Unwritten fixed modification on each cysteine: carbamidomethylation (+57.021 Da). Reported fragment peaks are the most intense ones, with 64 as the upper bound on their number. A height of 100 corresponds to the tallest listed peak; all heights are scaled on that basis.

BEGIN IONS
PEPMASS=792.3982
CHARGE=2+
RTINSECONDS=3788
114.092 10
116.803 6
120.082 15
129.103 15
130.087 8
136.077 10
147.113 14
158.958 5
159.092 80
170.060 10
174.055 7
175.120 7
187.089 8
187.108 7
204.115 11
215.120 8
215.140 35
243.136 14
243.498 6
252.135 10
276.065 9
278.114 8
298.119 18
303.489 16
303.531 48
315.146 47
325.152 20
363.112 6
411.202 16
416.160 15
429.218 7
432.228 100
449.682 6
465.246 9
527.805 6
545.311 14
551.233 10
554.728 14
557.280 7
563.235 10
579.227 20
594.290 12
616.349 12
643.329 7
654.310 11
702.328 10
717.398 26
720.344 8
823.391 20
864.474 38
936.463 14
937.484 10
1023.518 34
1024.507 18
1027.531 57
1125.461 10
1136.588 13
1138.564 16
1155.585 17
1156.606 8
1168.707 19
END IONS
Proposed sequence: EIWQYFTALPGMK (confidence 90%)
Modified residues: none | Elemental formula: C76H110N16O19S | Error: -2.2 ppm | Share of listed intensity explained: 54% | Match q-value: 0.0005
Fragment matches: 120.082 immonium F, 129.103 y1-H2O+, 130.087 y1-NH3+, 136.077 immonium Y, 147.113 y1+, 159.092 immonium W, 215.140 a2+, 243.136 b2+, 315.146 WQ internal, 411.202 b3-H2O+, 429.218 b3+, 432.228 y4+, 545.311 y5+, 557.280 b4+, 616.349 y6+, 702.328 b5-H2O+, 717.398 y7+, 720.344 b5+, 864.474 y8+, 1027.531 y9+, 1138.564 y10-NH3+, 1155.585 y10+

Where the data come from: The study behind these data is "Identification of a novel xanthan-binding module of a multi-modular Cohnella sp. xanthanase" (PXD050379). The analysed material came from Cohnella sp. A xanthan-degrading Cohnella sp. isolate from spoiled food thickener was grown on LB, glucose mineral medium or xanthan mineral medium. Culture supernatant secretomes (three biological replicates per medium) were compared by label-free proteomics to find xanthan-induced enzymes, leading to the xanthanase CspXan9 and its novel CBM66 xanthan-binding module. Experimental condition: strain: 56 VKM B-36720; genome: JAZDQE000000000; material: culture supernatant (secretome); extract: in-gel tryptic digest. Enzyme: trypsin. For these measurements the instrument was Q Exactive HF and fragmentation was done by HCD.